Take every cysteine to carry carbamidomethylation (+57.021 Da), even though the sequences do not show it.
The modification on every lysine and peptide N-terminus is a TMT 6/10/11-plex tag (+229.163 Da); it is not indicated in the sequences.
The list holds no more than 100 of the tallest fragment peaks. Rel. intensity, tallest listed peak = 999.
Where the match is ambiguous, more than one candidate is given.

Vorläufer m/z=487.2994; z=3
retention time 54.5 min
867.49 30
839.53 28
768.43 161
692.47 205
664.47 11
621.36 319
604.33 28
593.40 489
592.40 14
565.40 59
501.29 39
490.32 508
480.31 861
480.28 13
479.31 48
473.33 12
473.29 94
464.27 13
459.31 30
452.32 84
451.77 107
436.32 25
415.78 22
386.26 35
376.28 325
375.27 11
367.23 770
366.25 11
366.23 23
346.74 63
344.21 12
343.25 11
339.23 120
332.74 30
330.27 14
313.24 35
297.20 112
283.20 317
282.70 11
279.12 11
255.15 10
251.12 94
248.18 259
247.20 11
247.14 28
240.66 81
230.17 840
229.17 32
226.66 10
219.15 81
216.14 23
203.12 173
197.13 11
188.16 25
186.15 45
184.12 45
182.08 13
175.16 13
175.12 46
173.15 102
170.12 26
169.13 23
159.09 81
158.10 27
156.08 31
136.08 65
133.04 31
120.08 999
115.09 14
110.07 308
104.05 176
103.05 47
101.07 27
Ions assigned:
* 376.28 = y(1) +K
* 490.32 = y(2) +N
* 621.36 = y(3) +M
* 768.43 = y(4) +F
* 867.49 = y(5) +V
* 367.23 = b(1) +H
* 184.12 = b(1)++
* 480.31 = b(2) +L
* 240.66 = b(2)++
* 593.40 = b(3) +I
* 297.20 = b(3)++
* 692.47 = b(4) +V
* 346.74 = b(4)++
* 839.53 = b(5) +F
* 473.29 = y(2)-NH3
* 604.33 = y(3)-NH3
* 339.23 = a(1)
* 452.32 = a(2)
* 565.40 = a(3)
* 664.47 = a(4)
* 219.15 = internal VF-CO
* 247.14 = internal VF
* 251.12 = internal FM-CO
* 279.12 = internal FM
* 104.05 = Imm-M
* 110.07 = Imm-H
* 120.08 = Imm-F
* 230.17 = intact tag
Best match: HLIVFMNK (confidence 99%)
Precursor error: -1.6 ppm
Intensity explained: 78%
Bond coverage: 7 of 7
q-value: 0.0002
Measured neutral mass: 1458.876 Da

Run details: The peptides come from proteins digested with trypsin. The instrument in this experiment was Q Exactive; ions were fragmented by HCD.